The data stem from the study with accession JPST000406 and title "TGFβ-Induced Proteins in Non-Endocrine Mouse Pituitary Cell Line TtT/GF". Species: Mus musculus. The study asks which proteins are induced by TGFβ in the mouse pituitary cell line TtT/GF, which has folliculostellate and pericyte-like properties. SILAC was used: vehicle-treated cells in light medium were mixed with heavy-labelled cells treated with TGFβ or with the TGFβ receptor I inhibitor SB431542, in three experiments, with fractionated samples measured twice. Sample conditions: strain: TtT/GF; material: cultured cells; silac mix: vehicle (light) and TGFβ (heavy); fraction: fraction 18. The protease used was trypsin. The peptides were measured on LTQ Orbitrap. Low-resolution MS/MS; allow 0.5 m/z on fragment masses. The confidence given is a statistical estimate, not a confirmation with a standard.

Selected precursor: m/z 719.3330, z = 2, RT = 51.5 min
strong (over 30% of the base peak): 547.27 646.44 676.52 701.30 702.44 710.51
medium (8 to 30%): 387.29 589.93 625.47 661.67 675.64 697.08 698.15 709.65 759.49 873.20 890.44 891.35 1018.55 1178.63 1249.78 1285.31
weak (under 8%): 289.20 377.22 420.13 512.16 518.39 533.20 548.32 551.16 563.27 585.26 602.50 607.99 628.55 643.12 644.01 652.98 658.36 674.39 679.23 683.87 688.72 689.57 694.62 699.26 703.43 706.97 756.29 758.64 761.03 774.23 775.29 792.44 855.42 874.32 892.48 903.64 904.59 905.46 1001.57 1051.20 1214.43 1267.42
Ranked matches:
1) STAC[+57.0215]QMLVC[+57.0215]YAK[+6.0201]	99%
Molecular formula: C53[13C]6H98N16O19S3; Share of listed intensity explained: 41%; Cleavages seen: 9 of 11; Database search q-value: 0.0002; Protein: Importin-5 (Ipo5, Q8BKC5); Species: Mus musculus; Order taken from the database: S1-T2, A11-K12
Ions assigned:
387.29  y3+
420.13  b4+
547.27  y4+
589.93  y9++
625.47  y10++
646.44  y5+
679.23  b6+
710.51  prec-H2O++
759.49  y6+
774.23  b7-H2O+
792.44  b7+
890.44  y7+
1001.57  y8-NH3+
1018.55  y8+
1178.63  y9+
1214.43  b10+
1249.78  y10+
1267.42  b11-H2O+